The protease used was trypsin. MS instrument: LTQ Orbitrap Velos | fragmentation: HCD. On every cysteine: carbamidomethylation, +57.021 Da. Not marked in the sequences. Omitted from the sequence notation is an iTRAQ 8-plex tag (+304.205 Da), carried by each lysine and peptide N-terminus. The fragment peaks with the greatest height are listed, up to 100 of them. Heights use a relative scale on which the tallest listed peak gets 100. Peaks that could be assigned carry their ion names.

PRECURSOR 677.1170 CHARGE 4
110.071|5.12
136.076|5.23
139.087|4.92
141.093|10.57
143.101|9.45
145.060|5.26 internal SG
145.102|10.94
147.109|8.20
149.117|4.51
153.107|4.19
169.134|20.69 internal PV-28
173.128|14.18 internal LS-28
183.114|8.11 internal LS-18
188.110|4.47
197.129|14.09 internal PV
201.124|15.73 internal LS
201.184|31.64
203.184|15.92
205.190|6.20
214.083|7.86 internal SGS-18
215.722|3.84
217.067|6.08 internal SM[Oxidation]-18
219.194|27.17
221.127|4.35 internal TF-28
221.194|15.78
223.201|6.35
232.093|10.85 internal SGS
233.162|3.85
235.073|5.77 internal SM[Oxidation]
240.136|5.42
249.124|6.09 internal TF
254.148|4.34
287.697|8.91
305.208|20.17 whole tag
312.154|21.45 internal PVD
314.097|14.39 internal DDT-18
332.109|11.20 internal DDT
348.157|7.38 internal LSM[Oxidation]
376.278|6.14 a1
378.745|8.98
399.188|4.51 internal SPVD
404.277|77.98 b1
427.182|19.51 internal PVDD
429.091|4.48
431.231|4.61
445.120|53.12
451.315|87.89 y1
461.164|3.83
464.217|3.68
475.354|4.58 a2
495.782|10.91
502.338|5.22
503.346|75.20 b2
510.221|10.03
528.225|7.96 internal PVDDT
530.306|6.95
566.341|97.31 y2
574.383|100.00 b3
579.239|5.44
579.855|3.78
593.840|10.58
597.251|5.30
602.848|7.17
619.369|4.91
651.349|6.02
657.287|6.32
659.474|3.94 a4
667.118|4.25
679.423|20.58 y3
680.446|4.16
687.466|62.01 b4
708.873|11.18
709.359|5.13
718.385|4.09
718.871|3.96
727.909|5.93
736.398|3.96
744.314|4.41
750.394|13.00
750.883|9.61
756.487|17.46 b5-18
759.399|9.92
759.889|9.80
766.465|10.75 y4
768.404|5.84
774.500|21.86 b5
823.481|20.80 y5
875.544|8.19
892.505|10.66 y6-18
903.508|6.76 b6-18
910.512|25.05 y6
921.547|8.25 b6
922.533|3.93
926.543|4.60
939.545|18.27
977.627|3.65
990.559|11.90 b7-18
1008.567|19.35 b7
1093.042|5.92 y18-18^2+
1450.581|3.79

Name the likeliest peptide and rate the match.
{"VVALSM[Oxidation]SPVDDTFISGSLDK": "99%"}

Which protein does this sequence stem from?
WD repeat-containing protein 82 (Wdr82, M0R565, Rattus norvegicus), residues 110 to 129.

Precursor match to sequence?
The theoretical m/z is 677.1186, which gives an error of -2.4 ppm.